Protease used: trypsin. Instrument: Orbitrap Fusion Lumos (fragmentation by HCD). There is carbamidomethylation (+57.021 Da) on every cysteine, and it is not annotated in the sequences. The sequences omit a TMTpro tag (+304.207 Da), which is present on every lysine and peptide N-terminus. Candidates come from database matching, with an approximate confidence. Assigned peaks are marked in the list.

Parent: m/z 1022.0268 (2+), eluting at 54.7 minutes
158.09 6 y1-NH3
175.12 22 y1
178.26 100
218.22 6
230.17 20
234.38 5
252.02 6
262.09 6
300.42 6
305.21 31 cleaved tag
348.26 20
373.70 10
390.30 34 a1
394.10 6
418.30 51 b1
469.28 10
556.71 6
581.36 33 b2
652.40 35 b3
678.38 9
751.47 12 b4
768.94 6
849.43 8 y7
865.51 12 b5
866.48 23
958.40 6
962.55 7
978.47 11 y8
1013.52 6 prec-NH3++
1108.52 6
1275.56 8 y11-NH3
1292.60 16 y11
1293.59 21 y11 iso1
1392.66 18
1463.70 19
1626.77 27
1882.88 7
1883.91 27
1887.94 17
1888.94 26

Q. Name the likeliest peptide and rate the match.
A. LYAVNAEECTTLQAR
Certainty: 99%

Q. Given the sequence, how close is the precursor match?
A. The calculated m/z is 1022.0286, so the error is -1.8 ppm.

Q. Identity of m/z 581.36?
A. m/z 581.36 is identified as b2, representing the first 2 residues (LY), charge 1+.